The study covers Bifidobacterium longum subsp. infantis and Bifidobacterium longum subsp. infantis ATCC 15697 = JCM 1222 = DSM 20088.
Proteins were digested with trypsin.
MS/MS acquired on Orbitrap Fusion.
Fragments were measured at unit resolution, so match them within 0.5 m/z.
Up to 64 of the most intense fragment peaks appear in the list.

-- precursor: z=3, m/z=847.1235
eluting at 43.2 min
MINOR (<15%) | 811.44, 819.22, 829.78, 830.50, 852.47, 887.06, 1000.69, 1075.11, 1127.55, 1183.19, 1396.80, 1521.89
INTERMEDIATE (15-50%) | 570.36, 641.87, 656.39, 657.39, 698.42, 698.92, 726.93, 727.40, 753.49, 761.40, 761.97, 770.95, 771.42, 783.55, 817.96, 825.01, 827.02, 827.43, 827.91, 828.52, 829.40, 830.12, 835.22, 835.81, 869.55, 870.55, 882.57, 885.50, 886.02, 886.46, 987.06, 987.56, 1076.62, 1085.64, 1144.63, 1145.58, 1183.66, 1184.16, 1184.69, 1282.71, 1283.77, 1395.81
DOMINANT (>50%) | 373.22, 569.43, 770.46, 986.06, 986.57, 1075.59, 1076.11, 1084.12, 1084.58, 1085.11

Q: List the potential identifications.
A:
#1 (pyro)-QYAKPVIVATEVLGSMVNSPVPTR | 0.99

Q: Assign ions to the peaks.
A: y3 373.22 | y5 569.43 | y6 656.39 | y7 770.46 | y8 869.55 | y9 1000.69 | y11 1144.63 | y16(2+) 829.40 | b7 783.55 | b8 882.57 | b11 1183.66 | b12 1282.71 | b12(2+) 641.87 | b13 1395.81 | b13(2+) 698.42 | b14(2+) 726.93 | b16(2+) 835.81 | b17(2+) 885.50 | b19(2+) 986.06 | b21(2+) 1084.12 | b23(2+) 1183.19 | y7-NH3 753.49 | y8-NH3 852.47 | y11-NH3 1127.55 | b15-H2O 1521.89 | b16-H2O(2+) 827.02 | b21-H2O(2+) 1075.11 | y5 13C 570.36 | y6 13C 657.39 | y8 13C 870.55 | y11 13C 1145.58 | b12 13C 1283.77 | b13 13C 1396.80

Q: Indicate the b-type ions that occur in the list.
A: b7, b8, b11, b12, b13, b14, b16, b17, b19, b21 and b23.